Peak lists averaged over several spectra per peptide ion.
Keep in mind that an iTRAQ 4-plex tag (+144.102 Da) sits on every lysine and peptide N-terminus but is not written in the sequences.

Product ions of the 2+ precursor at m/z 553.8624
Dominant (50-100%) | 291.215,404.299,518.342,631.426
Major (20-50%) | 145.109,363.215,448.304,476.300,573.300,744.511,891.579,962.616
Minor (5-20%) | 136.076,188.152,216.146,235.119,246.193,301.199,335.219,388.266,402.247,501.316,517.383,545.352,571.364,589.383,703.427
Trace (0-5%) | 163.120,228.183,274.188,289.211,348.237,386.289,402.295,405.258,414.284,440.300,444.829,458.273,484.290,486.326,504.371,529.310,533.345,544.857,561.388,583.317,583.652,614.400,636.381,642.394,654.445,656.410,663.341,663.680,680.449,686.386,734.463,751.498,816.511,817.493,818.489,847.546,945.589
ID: AFLINLK
Match confidence: 0.99
Modified residues: only the fixed ones
Calculated monoisotopic mass: 1105.7103 Da
Intensity explained: 72%
Bond coverage: 6 of 6
Residues the ladder does not order: none
Matched peaks: 291.215 is y1, 404.299 is y2, 518.342 is y3, 631.426 is y4, 744.511 is y5, 891.579 is y6, 216.146 is b1, 363.215 is b2, 476.300 is b3, 589.383 is b4, 703.427 is b5, 816.511 is b6, 274.188 is y1-NH3, 386.289 is y2-H2O, 501.316 is y3-NH3, 614.400 is y4-NH3, 188.152 is a1, 335.219 is a2, 448.304 is a3, 561.388 is a4, 544.857 is precursor-H2O^2, 545.352 is precursor-NH3^2, 145.109 is intact tag

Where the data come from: Sample source (organism): Plasmodium falciparum. Fragmentation technique: HCD.